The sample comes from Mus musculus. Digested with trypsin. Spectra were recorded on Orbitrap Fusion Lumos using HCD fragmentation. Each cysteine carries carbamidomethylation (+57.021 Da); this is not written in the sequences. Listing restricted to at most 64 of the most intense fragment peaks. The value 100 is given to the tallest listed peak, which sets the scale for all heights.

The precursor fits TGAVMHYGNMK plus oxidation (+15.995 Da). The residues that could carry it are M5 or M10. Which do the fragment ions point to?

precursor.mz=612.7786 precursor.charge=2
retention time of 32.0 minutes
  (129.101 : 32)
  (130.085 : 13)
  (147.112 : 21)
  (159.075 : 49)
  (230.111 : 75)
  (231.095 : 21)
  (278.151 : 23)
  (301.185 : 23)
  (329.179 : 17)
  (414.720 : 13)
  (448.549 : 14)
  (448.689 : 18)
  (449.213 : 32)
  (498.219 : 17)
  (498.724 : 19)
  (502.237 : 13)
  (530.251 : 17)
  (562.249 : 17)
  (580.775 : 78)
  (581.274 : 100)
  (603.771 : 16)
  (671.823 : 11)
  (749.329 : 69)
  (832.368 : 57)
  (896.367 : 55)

The modified site is M5, giving TGAVM(ox)HYGNMK. y2+ at 278.151, y4+ at 449.213 and y6+ at 749.329 can be explained by M5 but not by M10.

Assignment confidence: high, 99%
Identified fragments: 129.10 y1-H2O+, 130.09 y1-NH3+, 147.11 y1+, 159.08 b2+, 230.11 b3+, 278.15 y2+, 301.19 a4+, 329.18 b4+, 448.69 y7++, 449.21 y4+, 498.22 y8++, 498.72 y8++ isotope, 530.25 y10-CH4SO++, 562.25 y10++, 580.78 prec-CH4SO++, 581.27 prec-CH4SO++ isotope, 603.77 prec-H2O++, 749.33 y6+, 832.37 y7-CH4SO+, 896.37 y7+